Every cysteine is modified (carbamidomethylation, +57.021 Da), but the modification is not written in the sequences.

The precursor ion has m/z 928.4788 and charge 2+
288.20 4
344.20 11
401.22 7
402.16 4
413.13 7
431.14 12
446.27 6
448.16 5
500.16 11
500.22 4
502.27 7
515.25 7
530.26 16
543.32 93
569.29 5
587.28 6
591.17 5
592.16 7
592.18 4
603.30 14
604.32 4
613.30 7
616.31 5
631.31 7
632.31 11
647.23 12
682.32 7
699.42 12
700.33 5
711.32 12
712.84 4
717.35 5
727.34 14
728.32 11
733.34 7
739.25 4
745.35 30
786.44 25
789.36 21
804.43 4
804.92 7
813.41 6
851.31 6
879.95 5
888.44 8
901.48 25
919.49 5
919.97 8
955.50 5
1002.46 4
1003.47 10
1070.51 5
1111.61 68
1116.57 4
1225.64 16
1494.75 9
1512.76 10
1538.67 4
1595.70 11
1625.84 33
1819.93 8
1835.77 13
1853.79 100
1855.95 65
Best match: VMLGETNPIDSK(+27.99)PGTIR
Reliability: 85%
Alternatives: VMLGETNPIDS(+27.99)KPGTIR (confidence 5%)
Same sequence; the site is what is uncertain.
Mods: formylation on K12 | Molecular formula: C79H134N22O27S | Calculated mass: 1854.9509 Da | Precursor mass error: -4.3 ppm | Intensity explained: 61% | Bonds covered: 12 of 16 | Stretches of unproven order: V1-M2, P8-I9, G14-T15, I16-R17
Annotation (top candidate):
- y2+, 288.20
- y4+, 446.27
- y5+, 543.32
- y6+, 699.42
- y7+, 786.44
- y8+, 901.48
- y10+, 1111.61
- y11+, 1225.64
- y14+, 1512.76
- y15+, 1625.84
- y15++, 813.41
- b3+, 344.20
- b4+, 401.22
- b5+, 530.26
- b6+, 631.31
- b7+, 745.35
- b9+, 955.50
- b10+, 1070.51
- y11-H2O++, 604.32
- y14-H2O+, 1494.75
- y15-H2O++, 804.43
- y15-NH3++, 804.92
- b6-H2O+, 613.30
- b7-H2O+, 727.34
- b7-NH3+, 728.32
- a5+, 502.27
- a7+, 717.35
- parent-H2O++, 919.49
- parent-NH3++, 919.97
- parent+, 1855.95
- int GETN, 402.16
- int PIDSK(+27.99), 569.29

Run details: Sample conditions: extract: PBS wash with protease inhibitors. Enzyme: trypsin. MS/MS acquired on timsTOF Pro.